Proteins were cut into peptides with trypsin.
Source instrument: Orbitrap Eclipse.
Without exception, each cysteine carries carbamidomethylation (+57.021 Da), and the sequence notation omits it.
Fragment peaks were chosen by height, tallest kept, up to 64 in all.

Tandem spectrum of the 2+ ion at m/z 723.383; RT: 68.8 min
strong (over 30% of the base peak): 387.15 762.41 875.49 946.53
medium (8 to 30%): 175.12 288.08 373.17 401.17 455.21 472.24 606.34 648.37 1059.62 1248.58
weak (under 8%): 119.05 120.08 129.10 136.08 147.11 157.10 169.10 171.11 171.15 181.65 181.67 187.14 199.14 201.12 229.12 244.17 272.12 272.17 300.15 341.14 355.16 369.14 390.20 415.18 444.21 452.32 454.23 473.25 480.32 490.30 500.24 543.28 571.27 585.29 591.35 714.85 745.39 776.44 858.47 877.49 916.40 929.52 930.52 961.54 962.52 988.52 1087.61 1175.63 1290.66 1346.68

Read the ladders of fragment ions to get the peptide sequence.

A neutral mass of 1444.751 Da follows from the precursor at m/z 723.383 with charge 2+.

y ions in order from the C-terminus, measured from water plus a proton (19.018):
y1 175.12: +156.10 = R
y ion 490.30: +315.18 = a gap of unknown composition
y ion 591.35: +101.05 = T
y ion 648.37: +57.02 = G
y ion 762.41: +114.04 = N
y ion 875.49: +113.08 = L/I
y ion 946.53: +71.04 = A
y ion 1059.62: +113.09 = L/I
y ion 1346.68: +287.06 = a gap of unknown composition
Subtract the last y ion from the whole peptide (MH+): 99.08 = V

b ladder, read from the N-terminal end, beginning with a proton (1.007):
b ion 157.10: +156.09 = a gap consistent with R, or G + V
b ion 272.12: +115.02 = D
b ion 387.15: +115.03 = D
b ion 500.24: +113.09 = L/I
b ion 571.27: +71.03 = A

Between the cleavages of b 157.10 and y 1346.68, by the precursor mass: 57.01 = G

Partial sequence: VGDDLALNGT[315.18 Da]R. Leu and Ile weigh the same, so both are written L.

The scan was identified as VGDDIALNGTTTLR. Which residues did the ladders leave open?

315.18 = TTL (calculated 315.179)
The peptide's calculated mass is 1444.752 Da.

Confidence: high, 99%
Ion assignments: a2 = 129.10; b2 = 157.10; y1 = 175.12; internal DI-CO = 201.12; internal DI = 229.12; b3 = 272.12; internal GDD = 288.08; internal DIA = 300.15; b4-H2O = 369.14; b4 = 387.15; internal GDDI = 401.17; internal DDIA = 415.18; a5 = 472.24; y4 = 490.30; b5 = 500.24; a6 = 543.28; b6 = 571.27; y5 = 591.35; y6 = 648.37; y7-NH3 = 745.39; y7 = 762.41; y8-NH3 = 858.47; y8 = 875.49; y9 = 946.53; y10 = 1059.62; y13 = 1346.68